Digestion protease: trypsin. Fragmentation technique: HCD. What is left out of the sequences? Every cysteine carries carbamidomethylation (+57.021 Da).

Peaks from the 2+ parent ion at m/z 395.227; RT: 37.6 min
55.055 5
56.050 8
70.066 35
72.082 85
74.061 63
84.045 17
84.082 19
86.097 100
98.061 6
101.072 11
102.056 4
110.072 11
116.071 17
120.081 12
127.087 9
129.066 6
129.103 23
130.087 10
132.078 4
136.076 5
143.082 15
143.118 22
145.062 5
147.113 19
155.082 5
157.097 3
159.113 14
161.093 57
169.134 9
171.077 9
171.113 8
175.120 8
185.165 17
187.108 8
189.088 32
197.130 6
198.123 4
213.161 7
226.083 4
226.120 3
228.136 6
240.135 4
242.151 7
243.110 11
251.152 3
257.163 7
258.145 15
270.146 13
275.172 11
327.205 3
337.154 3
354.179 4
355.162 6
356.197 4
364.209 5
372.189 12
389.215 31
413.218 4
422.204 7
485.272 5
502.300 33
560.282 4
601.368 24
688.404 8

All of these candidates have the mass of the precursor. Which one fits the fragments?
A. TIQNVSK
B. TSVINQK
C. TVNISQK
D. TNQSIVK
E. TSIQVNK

Answer: B
b and y ions matched to peaks: 2 for A, 7 for B, 3 for C, 2 for D and 4 for E.

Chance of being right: 0.99
Fragment annotation:
V immonium: 72.082
a1: 74.061
Q-NH3 immonium: 84.045
K-NH3 immonium: 84.082
L/I immonium: 86.097
Q immonium: 101.072
y1-H2O: 129.103
y1-NH3: 130.087
y1: 147.113
int SV-CO: 159.113
a2: 161.093
b2-H2O: 171.077
int VI-CO: 185.165
int SV: 187.108
b2: 189.088
int VI: 213.161
int IN: 228.136
int NQ: 243.110
y2-H2O: 257.163
y2-NH3: 258.145
b3-H2O: 270.146
y2: 275.172
int VIN: 327.205
y3-NH3: 372.189
y3: 389.215
y4-NH3: 485.272
y4: 502.300
y5: 601.368
y6: 688.404